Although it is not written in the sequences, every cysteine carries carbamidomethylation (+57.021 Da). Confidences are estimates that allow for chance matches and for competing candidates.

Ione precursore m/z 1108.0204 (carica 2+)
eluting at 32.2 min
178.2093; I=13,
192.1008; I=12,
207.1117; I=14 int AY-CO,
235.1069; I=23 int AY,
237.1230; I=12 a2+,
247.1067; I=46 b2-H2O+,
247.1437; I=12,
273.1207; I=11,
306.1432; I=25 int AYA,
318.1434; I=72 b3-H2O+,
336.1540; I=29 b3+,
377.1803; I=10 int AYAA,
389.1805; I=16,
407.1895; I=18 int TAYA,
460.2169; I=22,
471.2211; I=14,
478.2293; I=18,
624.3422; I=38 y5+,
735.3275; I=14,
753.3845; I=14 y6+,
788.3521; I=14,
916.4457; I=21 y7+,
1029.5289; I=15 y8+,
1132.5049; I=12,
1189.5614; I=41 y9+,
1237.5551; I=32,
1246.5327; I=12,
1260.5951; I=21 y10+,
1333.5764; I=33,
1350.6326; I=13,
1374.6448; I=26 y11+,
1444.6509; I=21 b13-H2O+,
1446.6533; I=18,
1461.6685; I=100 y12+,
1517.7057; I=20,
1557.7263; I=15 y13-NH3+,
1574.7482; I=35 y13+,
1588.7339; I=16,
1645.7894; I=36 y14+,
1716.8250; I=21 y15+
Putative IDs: {"YTAYAALSNACLYEGTYRK": 0.99}
Theoretical neutral mass: 2214.0416 Da; Matched intensity: 68%; Bonds covered: 12 of 18; Source protein: RagB/SusD domain protein (Fjoh_4815, A5FAF6); Position in protein: 212-230; Protein's organism: Flavobacterium johnsoniae; Neutral mass: 2214.026 Da

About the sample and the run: Organism(s): Flavobacterium johnsoniae UW101. Sample details: strain: UW101; material: soluble fraction; extract: SDS-PAGE gel bands, trypsin digest. Proteins were digested with trypsin. Measurements were performed with Orbitrap Fusion Lumos as the instrument.